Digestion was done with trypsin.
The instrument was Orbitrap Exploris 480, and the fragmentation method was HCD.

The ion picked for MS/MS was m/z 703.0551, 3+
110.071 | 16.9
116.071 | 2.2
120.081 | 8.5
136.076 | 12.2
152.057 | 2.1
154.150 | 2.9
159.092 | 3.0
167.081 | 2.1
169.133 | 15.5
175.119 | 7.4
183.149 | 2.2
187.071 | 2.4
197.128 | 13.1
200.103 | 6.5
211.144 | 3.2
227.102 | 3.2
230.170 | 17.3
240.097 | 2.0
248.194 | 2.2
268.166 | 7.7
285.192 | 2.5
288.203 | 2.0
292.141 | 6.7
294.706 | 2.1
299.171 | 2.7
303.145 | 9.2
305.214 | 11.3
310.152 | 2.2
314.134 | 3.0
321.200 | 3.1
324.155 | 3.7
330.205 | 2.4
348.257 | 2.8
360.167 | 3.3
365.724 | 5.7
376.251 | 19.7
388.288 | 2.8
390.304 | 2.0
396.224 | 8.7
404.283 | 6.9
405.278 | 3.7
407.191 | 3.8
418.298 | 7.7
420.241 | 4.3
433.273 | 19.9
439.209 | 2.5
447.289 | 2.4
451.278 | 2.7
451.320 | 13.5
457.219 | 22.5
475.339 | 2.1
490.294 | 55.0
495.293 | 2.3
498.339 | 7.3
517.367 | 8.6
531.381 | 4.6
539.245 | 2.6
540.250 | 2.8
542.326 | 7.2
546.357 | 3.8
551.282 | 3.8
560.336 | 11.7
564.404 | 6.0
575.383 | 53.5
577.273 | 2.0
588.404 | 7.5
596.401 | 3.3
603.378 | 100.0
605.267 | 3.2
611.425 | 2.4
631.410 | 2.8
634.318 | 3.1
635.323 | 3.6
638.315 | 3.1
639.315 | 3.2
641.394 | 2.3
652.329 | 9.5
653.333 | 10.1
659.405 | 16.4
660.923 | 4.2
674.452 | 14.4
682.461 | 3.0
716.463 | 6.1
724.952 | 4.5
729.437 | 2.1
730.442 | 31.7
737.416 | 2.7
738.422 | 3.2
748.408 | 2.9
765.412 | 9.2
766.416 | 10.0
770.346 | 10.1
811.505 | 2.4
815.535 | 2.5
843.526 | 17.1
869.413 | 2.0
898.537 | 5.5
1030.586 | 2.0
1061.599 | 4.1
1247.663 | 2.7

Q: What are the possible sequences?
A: [TMTpro]-APSVALPVAQVPTDPGHF
Posterior probability: 99%

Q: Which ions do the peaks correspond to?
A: 303.15 (y2 +HF), 360.17 (y3 +G), 457.22 (y4 +P), 770.35 (y7 +PTD), 869.41 (y8 +V), 376.25 (b1 +[TMTpro]-A), 560.34 (b3 +PS), 659.41 (b4 +V), 730.44 (b5 +A), 843.53 (b6 +L), 439.21 (y4-H2O), 765.41 (y15-H2O^2+), 542.33 (b3-H2O), 641.39 (b4-H2O), 348.26 (a1), 631.41 (a4), 815.54 (a6), 268.17 (int. PVA), 292.14 (int. PGH), 299.17 (int. VAQ), 314.13 (int. PTD), 396.22 (int. PVAQ), 495.29 (int. PVAQV), 605.27 (int. PTDPGH), 110.07 (imm(H)), 120.08 (imm(F)), 305.21 (cleaved tag)

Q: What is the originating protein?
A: Heat shock protein beta-6 (HSPB6, O14558), residues 57 to 74.

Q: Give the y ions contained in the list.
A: y2, y3, y4, y7 and y8.

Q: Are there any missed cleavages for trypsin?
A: Missed cleavages: none.

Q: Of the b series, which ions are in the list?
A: b1, b3, b4, b5 and b6.